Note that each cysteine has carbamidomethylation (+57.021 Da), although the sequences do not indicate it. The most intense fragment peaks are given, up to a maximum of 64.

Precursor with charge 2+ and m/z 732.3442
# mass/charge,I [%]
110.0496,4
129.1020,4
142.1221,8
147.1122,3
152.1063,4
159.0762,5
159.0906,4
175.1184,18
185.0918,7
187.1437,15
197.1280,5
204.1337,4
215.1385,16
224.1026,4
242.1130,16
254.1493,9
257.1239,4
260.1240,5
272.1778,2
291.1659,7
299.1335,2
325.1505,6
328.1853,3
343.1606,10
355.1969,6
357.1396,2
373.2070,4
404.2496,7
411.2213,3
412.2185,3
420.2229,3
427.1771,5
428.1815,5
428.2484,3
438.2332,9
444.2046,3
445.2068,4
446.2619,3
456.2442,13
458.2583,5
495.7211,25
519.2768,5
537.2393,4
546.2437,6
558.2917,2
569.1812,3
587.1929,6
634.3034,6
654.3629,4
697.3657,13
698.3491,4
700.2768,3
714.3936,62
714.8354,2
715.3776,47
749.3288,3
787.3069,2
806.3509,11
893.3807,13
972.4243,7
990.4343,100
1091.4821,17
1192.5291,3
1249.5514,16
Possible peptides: {"LTGTTPSGDDDLSGK": "almost certain"}
Mods: none; Calculated monoisotopic mass: 1462.6787 Da; Intensity explained: 60%; Bond coverage: 13 of 14; Species: Brassica napus; Observed mass: 1462.674 Da; Order taken from the database: L1-T2
What each peak is:
mz,ion
129.1020,y1-18
147.1122,y1
159.0762,internal TG
185.0918,internal PS
187.1437,a2
197.1280,b2-18
204.1337,y2
215.1385,b2
224.1026,internal PSG-18
242.1130,internal PSG
254.1493,b3-18
260.1240,internal TGT
291.1659,y3
343.1606,internal TPSG
355.1969,b4-18
357.1396,internal PSGD
373.2070,b4
404.2496,y4
456.2442,b5-18
495.7211,y10(2+)
519.2768,y5
537.2393,y11-18(2+)
546.2437,y11(2+)
587.1929,internal PSGDDD
634.3034,y6
749.3288,y7
806.3509,y8
893.3807,y9
972.4243,y10-18
990.4343,y10
1091.4821,y11
1192.5291,y12
1249.5514,y13

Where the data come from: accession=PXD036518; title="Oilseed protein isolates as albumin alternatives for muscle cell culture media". Conditions of this sample: organism: Brassica napus; material: rapeseed protein isolate; extract: alkaline extraction, acid precipitation, soluble at pH 7.2, ultrafiltration 3 kDa. Protease for the digest: trypsin. The mass spectrometer used was Orbitrap Exploris 480, with HCD as the fragmentation method.